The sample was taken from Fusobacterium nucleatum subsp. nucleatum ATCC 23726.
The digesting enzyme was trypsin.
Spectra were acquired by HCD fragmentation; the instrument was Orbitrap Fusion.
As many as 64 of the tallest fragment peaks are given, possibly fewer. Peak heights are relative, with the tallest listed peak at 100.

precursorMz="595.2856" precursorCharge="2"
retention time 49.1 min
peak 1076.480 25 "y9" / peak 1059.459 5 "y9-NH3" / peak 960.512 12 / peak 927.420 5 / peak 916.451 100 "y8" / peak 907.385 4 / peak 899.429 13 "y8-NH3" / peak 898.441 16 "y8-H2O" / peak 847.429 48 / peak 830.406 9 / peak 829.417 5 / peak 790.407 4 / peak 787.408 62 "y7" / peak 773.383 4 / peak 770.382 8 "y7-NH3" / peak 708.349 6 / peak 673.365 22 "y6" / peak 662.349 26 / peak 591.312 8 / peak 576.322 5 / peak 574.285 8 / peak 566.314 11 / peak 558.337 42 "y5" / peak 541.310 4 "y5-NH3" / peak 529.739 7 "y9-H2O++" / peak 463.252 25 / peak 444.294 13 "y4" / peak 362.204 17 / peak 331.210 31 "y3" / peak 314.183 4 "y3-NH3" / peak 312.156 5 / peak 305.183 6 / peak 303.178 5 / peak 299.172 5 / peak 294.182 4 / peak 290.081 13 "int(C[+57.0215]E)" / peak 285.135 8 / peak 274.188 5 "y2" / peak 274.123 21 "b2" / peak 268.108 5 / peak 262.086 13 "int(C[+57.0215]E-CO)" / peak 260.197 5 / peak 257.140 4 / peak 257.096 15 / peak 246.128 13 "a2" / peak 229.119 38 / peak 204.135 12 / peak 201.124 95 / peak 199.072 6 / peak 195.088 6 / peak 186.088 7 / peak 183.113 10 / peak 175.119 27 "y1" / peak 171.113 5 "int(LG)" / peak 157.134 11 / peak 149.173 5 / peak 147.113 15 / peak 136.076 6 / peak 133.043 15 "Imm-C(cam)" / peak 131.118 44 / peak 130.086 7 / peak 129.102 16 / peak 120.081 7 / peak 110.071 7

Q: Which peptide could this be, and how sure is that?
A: LC[+57.0215]ENDNLGVR
Match confidence: 99%
Probably co-isolated: DIIGQAQTGTGK (2+, m/z 594.82): y1 at 147.113, y2 at 204.135, b2 at 229.119, y3 at 305.183, y4 at 362.204, y5 at 463.252, y6 at 591.312, y7 at 662.349, y8 at 790.407, y9 at 847.429, y10 at 960.512